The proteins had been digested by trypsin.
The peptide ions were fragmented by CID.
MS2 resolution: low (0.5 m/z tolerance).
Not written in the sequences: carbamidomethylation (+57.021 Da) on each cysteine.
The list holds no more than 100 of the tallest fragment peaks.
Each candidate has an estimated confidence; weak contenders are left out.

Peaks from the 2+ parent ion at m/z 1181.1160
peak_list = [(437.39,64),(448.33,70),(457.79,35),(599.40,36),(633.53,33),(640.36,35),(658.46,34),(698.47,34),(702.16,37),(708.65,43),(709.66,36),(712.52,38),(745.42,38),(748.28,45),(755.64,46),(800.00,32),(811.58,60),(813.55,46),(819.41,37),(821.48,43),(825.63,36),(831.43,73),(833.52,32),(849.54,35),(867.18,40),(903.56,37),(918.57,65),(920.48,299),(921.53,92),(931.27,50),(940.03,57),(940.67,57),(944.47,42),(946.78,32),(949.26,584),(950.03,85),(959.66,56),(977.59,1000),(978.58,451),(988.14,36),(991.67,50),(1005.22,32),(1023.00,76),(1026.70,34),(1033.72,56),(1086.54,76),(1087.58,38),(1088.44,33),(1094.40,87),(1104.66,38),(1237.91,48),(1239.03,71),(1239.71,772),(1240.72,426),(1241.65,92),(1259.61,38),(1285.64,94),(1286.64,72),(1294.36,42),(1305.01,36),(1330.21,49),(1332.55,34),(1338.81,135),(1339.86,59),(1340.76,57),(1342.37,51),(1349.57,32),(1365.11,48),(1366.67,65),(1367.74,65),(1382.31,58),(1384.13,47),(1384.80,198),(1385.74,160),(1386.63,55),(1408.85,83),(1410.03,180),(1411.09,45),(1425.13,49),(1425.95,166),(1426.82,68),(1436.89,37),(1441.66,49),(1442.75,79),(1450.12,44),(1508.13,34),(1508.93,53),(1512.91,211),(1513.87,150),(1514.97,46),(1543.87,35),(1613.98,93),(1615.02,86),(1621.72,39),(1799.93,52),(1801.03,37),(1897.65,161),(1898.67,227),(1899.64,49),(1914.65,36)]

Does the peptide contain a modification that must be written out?
No, nothing to report.

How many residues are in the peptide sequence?
The peptide is 21 residues long.

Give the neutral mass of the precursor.
The calculation (m/z − 1.00728) × 2 returns 2360.217 Da.

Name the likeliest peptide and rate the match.
* IFGFPWTSSVYVGPDFITVTK | 0.99

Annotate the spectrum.
437.39 (a4); 448.33 (y4); 708.65 (y6); 821.48 (a7); 831.43 (b7-H2O); 849.54 (b7); 903.56 (y8-NH3); 918.57 (b8-H2O); 920.48 (y8); 921.53 (y8 13C); 949.26 (y17++); 959.66 (y9-H2O); 977.59 (y9); 978.58 (y9 13C); 1104.66 (b10-H2O); 1239.71 (y11); 1240.72 (y11 13C); 1285.64 (b11); 1286.64 (b11 13C); 1338.81 (y12); 1339.86 (y12 13C); 1366.67 (b12-H2O); 1367.74 (b12-H2O 13C); 1384.80 (b12); 1385.74 (b12 13C); 1408.85 (y13-NH3); 1425.95 (y13); 1426.82 (y13 13C); 1441.66 (b13); 1512.91 (y14); 1513.87 (y14 13C); 1613.98 (y15); 1615.02 (y15 13C); 1799.93 (y16)

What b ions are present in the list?
b7, b11, b12 and b13.

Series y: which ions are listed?
y4, y6, y8, y9, y11, y12, y13, y14, y15, y16 and y17.